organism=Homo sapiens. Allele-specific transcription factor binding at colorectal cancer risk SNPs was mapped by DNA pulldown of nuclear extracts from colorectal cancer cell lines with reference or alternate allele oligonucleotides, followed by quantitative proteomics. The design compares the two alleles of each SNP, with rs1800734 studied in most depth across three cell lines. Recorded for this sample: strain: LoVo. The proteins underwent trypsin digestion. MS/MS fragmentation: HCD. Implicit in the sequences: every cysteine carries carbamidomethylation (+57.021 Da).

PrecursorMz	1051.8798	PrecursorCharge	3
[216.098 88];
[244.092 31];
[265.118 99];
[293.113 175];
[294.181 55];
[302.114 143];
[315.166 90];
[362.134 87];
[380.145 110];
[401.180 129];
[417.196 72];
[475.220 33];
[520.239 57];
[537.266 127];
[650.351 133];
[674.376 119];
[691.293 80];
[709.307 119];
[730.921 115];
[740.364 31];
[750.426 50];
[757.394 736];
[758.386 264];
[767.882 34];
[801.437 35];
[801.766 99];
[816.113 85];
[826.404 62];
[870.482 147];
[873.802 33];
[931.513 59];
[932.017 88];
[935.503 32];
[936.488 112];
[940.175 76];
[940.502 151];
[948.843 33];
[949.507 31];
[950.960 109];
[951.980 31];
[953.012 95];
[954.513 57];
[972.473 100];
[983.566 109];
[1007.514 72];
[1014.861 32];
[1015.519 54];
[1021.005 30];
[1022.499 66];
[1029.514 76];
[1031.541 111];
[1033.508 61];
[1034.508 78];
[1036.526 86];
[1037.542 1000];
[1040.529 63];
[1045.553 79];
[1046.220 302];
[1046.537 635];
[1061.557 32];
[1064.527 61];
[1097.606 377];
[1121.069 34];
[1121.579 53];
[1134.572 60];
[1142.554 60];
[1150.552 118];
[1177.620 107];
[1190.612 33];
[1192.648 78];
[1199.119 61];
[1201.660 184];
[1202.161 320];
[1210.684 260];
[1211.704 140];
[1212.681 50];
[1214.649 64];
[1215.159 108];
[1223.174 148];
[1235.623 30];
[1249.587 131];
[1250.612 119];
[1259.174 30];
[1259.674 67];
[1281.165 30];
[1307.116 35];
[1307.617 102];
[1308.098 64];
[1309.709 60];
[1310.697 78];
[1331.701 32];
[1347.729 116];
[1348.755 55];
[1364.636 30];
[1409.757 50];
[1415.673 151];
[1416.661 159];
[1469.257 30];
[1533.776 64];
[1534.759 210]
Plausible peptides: {"YESLTDPSKLDSGK(carb)ELHINLIPNKQDR": "70%", "YESLTDPSK(carb)LDSGKELHINLIPNKQDR": "15%"}
Positional isomers that this scan does not fully resolve.
Protein: Heat shock protein HSP 90-alpha (HSP90AA1, P07900)
Species: Homo sapiens
Neutral mass: 3152.618 Da
Peak labels, assuming the first:
* 757.394 = y6
* 870.482 = y7
* 983.566 = y8
* 1097.606 = y9
* 1210.684 = y10
* 1347.729 = y11
* 674.376 = y11^2+
* 730.921 = y12^2+
* 953.012 = y16^2+
* 1223.174 = y21^2+
* 954.513 = y25^3+
* 293.113 = b2
* 380.145 = b3
* 709.307 = b6
* 1134.572 = b10
* 1249.587 = b11
* 972.473 = b17^2+
* 1199.119 = b21^2+
* 401.180 = y3-17
* 740.364 = y6-17
* 1214.649 = y21-17^2+
* 362.134 = b3-18
* 475.220 = b4-18
* 691.293 = b6-18
* 1190.612 = b21-17^2+
* 265.118 = a2
* 1046.220 = p-17^3+
* 417.196 = int SLTD
* 1215.159 = y21-17^2+ iso1